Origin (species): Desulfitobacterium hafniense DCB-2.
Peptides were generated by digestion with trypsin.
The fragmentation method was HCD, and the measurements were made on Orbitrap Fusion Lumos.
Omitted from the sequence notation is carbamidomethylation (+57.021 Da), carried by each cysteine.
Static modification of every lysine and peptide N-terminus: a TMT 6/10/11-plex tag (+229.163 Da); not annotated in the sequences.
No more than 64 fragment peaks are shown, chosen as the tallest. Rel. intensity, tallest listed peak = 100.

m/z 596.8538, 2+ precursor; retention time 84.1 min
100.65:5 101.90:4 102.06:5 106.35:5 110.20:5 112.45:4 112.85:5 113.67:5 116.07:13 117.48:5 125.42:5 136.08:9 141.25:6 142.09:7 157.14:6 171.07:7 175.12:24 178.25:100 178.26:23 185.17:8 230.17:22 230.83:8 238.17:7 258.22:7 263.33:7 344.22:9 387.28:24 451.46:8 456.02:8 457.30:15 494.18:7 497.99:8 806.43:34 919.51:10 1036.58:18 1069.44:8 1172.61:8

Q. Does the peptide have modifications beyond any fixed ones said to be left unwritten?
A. No, there is none to report.

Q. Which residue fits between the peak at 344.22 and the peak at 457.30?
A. The spacing comes out at 113.08. That corresponds to leucine or isoleucine (L/I), residue mass 113.08.

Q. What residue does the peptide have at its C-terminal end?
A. Arginine, R.

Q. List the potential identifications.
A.
1. GGIYADLVR 95%

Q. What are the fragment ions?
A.
- 175.12: y1
- 387.28: y3
- 344.22: b2
- 457.30: b3
- 806.43: b6
- 919.51: b7
- 136.08: immonium Y
- 230.17: cleaved tag